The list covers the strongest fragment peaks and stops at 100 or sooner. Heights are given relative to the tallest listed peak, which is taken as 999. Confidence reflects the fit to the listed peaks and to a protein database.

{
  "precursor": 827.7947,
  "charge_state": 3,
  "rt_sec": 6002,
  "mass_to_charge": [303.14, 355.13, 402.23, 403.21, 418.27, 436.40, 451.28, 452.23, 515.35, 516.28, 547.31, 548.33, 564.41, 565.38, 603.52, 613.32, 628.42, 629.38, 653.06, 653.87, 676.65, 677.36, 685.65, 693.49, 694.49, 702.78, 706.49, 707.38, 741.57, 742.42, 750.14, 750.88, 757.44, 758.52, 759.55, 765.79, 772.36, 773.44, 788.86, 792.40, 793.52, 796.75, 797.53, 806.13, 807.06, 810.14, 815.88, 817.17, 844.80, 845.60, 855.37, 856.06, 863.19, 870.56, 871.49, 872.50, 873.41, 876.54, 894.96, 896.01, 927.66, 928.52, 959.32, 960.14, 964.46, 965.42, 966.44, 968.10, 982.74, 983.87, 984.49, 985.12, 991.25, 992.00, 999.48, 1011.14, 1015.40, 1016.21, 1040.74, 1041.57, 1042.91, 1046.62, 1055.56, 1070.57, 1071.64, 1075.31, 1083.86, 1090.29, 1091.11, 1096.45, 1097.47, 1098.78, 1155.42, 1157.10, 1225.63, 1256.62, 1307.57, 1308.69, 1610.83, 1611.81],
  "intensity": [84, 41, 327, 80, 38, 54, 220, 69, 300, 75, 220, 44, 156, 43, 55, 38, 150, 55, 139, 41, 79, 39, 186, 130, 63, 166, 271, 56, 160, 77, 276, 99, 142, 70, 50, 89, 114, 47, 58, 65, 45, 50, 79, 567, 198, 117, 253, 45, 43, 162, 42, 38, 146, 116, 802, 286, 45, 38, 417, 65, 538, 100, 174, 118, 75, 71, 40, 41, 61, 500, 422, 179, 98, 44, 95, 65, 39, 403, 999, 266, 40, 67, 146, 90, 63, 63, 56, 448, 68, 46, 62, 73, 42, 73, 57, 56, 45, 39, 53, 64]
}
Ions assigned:
- 303.14: y2+
- 402.23: y3+
- 403.21: y3+ isotope
- 418.27: b1+
- 515.35: y4+
- 516.28: y4+ isotope
- 547.31: b2+
- 548.33: b2+ isotope
- 628.42: y5+
- 629.38: y5+ isotope
- 706.49: b9++
- 757.44: y6+
- 758.52: y6+ isotope
- 772.36: b4+
- 773.44: b4+ isotope
- 806.13: y13++
- 855.37: y14++
- 863.19: b12++
- 870.56: y7+
- 871.49: b5+
- 872.50: b5+ isotope
- 927.66: b13++
- 968.10: y16++
- 983.87: b14++
- 999.48: y8+
- 1040.74: b15++
- 1070.57: y9+
- 1071.64: y9+ isotope
- 1090.29: b16++
- 1097.47: b7+
- 1225.63: b8+
- 1256.62: y10+
- 1610.83: y13+
- 1611.81: b11+
Assignment: [TMTpro]-LEPQVPEQWAELELIVQR
Probability: 99%
Mods: a TMTpro tag on the N-terminus | Calculated monoisotopic mass: 2480.3600 Da | Precursor error: +0.9 ppm | Bond coverage: 14 of 17 | Taxon: Homo sapiens | Measured neutral mass: 2480.362 Da | Order taken from the database: P3-Q4, P6-E7, Q17-R18

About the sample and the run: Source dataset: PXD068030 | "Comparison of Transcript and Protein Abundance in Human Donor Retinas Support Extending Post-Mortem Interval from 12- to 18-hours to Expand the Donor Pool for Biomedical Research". The sample material stems from Homo sapiens. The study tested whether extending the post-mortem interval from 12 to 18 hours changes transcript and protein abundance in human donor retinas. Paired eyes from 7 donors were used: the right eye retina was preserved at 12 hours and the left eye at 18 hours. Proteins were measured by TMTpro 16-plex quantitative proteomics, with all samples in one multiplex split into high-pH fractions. Experimental condition: material: retina (macular punch inferior to fovea); mixed in multiplex: post-mortem interval 12 h and 18 h, 7 donors; fraction: high pH fraction 24% acetonitrile. Enzyme used for proteolysis: trypsin. Acquisition details: instrument Orbitrap Eclipse, fragmentation CID. Expect fragment mass errors of up to 0.5 m/z.